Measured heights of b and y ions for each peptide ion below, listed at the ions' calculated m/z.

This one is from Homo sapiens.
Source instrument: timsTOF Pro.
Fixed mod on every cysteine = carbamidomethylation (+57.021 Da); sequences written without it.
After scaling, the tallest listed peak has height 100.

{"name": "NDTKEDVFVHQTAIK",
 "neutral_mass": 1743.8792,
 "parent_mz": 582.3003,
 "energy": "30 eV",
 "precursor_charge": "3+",
 "ions": {"230.077": [14, "b2"], "230.114": [7, "b4^2"], "260.197": [20, "y2"], "331.125": [20, "b3"], "331.234": [8, "y3"], "349.203": [26, "y6^2"], "398.737": [32, "y7^2"], "401.682": [11, "b7^2"], "432.282": [32, "y4"], "459.220": [14, "b4"], "472.272": [14, "y8^2"], "475.217": [9, "b8^2"], "521.806": [23, "y9^2"], "560.340": [54, "y5"], "579.319": [10, "y10^2"], "588.262": [17, "b5"], "593.280": [28, "b10^2"], "643.841": [42, "y11^2"], "657.310": [21, "b11^2"], "697.399": [100, "y6"], "703.289": [59, "b6"], "707.833": [15, "b12^2"], "707.888": [42, "y12^2"], "743.352": [39, "b13^2"], "758.412": [36, "y13^2"], "796.468": [50, "y7"], "799.894": [12, "b14^2"], "802.358": [54, "b7"], "815.925": [9, "y14^2"], "943.536": [20, "y8"], "949.426": [21, "b8"], "1042.604": [5, "y9"], "1048.495": [16, "b9"], "1157.631": [10, "y10"], "1185.553": [5, "b10"], "1286.674": [9, "y11"], "1485.697": [3, "b13"]}}

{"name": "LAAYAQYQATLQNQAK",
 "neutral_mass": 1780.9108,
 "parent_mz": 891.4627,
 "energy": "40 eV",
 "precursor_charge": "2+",
 "ions": {"218.150": [41, "y2"], "256.166": [92, "b3"], "346.208": [63, "y3"], "419.229": [45, "b4"], "460.251": [66, "y4"], "490.266": [74, "b5"], "588.310": [84, "y5"], "618.325": [81, "b6"], "701.394": [42, "y6"], "781.388": [100, "b7"], "802.442": [71, "y7"], "873.479": [63, "y8"], "909.446": [23, "b8"], "1001.537": [51, "y9"], "1081.531": [22, "b10"], "1164.601": [89, "y10"], "1194.615": [27, "b11"], "1292.659": [29, "y11"], "1363.696": [11, "y12"], "1526.760": [23, "y13"], "1597.797": [57, "y14"]}}

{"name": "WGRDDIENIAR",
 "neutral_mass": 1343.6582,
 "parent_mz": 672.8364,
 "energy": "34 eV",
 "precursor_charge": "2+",
 "ions": {"246.156": [19, "y2"], "359.240": [25, "y3"], "400.209": [35, "b3"], "473.283": [45, "y4"], "515.236": [13, "b4"], "602.326": [17, "y5"], "630.263": [100, "b5"], "715.410": [36, "y6"], "743.347": [25, "b6"], "830.437": [29, "y7"], "872.390": [17, "b7"], "945.464": [32, "y8"], "986.433": [26, "b8"], "1099.517": [3, "b9"], "1170.554": [18, "b10"]}}

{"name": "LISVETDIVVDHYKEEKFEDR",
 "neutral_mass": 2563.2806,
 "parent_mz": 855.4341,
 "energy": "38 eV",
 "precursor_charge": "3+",
 "ions": {"227.175": [32, "b2"], "290.146": [14, "y2"], "314.207": [53, "b3"], "347.680": [24, "y5^2"], "413.276": [31, "b4"], "419.188": [18, "y3"], "540.770": [37, "y8^2"], "542.318": [25, "b5"], "566.257": [30, "y4"], "643.366": [11, "b6"], "690.831": [9, "y10^2"], "694.352": [10, "y5"], "748.344": [29, "y11^2"], "758.393": [24, "b7"], "797.878": [24, "y12^2"], "823.394": [20, "y6"], "847.413": [34, "y13^2"], "903.955": [24, "y14^2"], "952.437": [34, "y7"], "961.468": [21, "y15^2"], "1011.992": [100, "y16^2"], "1076.513": [63, "y17^2"], "1080.532": [4, "y8"], "1126.047": [22, "y18^2"], "1138.078": [16, "b19^2"], "1169.563": [68, "y19^2"], "1226.106": [21, "y20^2"], "1243.595": [22, "y9"], "1380.654": [23, "y10"]}}

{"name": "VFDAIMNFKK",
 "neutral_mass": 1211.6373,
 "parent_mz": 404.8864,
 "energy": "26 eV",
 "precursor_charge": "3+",
 "ions": {"247.144": [61, "b2"], "275.208": [48, "y2"], "362.171": [41, "b3"], "422.276": [58, "y3"], "433.208": [43, "b4"], "483.758": [62, "y8^2"], "536.319": [41, "y4"], "667.360": [100, "y5"], "780.444": [29, "y6"], "851.481": [36, "y7"], "966.508": [34, "y8"]}}

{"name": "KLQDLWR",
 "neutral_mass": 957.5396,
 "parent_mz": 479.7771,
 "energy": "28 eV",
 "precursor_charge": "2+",
 "ions": {"242.186": [2, "b2"], "361.198": [18, "y2"], "370.245": [7, "b3"], "474.282": [40, "y3"], "485.272": [6, "b4"], "589.309": [42, "y4"], "598.356": [17, "b5"], "717.368": [78, "y5"], "784.435": [14, "b6"], "830.452": [100, "y6"]}}

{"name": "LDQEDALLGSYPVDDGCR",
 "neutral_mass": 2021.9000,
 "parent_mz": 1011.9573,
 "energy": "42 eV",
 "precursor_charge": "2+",
 "ions": {"392.171": [98, "y3"], "486.219": [43, "b4"], "622.225": [57, "y5"], "672.284": [64, "b6"], "785.368": [100, "b7"], "818.346": [68, "y7"], "898.452": [25, "b8"], "955.473": [69, "b9"], "981.409": [22, "y8"], "1042.505": [51, "b10"], "1125.463": [42, "y10"], "1238.547": [28, "y11"], "1351.631": [53, "y12"], "1401.690": [10, "b13"]}}